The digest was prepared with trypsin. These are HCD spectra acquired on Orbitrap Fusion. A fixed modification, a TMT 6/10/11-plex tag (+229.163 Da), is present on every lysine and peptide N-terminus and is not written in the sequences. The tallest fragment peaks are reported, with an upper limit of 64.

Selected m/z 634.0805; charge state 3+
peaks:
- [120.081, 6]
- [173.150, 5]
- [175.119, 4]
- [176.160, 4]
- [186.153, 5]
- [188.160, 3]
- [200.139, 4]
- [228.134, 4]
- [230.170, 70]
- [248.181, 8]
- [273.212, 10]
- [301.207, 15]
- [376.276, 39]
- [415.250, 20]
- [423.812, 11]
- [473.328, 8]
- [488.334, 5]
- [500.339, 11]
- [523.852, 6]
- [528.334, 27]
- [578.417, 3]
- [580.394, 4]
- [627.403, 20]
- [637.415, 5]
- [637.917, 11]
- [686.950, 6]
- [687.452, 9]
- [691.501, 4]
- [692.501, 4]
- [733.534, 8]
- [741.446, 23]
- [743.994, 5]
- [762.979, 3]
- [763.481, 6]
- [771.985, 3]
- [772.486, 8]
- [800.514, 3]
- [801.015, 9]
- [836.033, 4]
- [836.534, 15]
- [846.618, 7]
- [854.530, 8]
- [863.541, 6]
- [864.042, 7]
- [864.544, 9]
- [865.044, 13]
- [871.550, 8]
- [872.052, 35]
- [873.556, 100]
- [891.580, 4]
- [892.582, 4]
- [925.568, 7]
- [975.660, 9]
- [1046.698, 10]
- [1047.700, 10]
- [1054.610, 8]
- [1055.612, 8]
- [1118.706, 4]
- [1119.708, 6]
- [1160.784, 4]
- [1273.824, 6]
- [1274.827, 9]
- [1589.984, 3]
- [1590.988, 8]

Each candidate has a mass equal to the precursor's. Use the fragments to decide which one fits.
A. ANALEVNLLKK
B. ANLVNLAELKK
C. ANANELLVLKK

B - ANLVNLAELKK. Matched b and y ions by option: 9 for A, 22 for B and 9 for C.

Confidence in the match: secure
Labelled peaks: y1+ 376.276; y2+ 733.534; y3+ 846.618; y3++ 423.812; y4+ 975.660; y4++ 488.334; y5+ 1046.698; y5++ 523.852; y6++ 580.394; y7+ 1273.824; y7++ 637.415; y8++ 686.950; y10++ 800.514; b1+ 301.207; b2+ 415.250; b3+ 528.334; b4+ 627.403; b5+ 741.446; b6+ 854.530; b7+ 925.568; b8+ 1054.610; b10++ 762.979; a1+ 273.212; a3+ 500.339; int. NL-CO 200.139; int. NL 228.134; tag ion 230.170; y8++ isotope 687.452; b10++ isotope 763.481; y5+ isotope 1047.700; b8+ isotope 1055.612; y7+ isotope 1274.827